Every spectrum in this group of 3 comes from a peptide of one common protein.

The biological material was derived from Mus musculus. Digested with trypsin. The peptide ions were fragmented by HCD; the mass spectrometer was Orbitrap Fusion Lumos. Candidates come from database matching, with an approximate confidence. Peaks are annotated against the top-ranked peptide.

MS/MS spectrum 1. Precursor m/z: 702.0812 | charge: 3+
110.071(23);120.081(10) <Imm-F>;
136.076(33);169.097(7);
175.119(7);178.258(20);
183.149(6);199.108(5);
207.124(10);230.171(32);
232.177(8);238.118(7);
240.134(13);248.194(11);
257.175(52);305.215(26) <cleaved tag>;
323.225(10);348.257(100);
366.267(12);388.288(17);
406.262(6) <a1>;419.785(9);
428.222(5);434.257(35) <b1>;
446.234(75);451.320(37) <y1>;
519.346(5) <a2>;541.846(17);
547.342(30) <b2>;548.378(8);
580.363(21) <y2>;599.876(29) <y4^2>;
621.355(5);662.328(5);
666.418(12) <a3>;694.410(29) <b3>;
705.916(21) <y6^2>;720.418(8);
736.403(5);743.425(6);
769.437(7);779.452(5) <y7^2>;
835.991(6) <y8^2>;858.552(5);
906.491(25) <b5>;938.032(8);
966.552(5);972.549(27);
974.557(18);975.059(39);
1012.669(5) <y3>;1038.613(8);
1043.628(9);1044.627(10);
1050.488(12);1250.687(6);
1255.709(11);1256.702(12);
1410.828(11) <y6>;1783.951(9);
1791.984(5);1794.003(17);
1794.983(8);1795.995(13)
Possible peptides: {"[TMTpro]-ELFPDWK[TMTpro]EK[TMTpro]": "secure"}

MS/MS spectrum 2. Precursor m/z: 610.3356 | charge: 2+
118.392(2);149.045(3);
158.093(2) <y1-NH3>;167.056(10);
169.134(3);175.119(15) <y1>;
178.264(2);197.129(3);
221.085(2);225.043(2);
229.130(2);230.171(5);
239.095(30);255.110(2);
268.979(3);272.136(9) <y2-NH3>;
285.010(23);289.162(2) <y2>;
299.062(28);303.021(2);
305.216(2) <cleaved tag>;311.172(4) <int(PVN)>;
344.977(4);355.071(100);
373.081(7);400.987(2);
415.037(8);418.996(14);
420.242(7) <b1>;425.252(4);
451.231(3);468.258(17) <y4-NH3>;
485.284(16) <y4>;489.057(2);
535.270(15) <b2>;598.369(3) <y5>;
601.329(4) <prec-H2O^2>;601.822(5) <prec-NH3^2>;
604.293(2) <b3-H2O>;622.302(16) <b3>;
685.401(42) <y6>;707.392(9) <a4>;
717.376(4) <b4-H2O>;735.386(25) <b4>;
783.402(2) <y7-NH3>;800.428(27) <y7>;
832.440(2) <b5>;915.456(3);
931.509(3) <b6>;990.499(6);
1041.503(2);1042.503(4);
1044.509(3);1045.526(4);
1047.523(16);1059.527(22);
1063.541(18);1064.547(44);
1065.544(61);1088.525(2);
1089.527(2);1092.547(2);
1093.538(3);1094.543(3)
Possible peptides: {"[TMTpro]-DDSIPVNR": "secure"}

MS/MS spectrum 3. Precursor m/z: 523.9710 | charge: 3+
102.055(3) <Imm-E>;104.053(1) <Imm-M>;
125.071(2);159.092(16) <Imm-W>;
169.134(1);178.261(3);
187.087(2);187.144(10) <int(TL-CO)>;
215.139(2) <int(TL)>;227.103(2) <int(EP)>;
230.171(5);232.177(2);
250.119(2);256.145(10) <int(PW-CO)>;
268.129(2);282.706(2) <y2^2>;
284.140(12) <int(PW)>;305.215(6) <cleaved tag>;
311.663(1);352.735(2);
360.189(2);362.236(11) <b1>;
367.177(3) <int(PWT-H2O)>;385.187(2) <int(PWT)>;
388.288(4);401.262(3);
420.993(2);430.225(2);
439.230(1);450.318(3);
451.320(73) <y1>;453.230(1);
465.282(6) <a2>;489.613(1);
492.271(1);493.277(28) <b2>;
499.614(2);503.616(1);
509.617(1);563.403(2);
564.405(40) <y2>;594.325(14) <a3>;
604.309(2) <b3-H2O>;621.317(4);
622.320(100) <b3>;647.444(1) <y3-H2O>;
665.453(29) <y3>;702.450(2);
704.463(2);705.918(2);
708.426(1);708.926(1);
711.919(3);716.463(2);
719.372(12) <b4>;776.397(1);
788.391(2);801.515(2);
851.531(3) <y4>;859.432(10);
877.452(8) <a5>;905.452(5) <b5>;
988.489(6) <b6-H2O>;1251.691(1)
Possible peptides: {"[TMTpro]-GMEPWTLK[TMTpro]": "secure"}

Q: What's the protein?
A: Electron transfer flavoprotein-ubiquinone oxidoreductase, mitochondrial (Etfdh, Q921G7).

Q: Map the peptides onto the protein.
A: ELFPDWKEK (125-133), GMEPWTLK (479-486), DDSIPVNR (540-547).

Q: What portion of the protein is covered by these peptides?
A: Covered: 25 of 616 residues = 4%.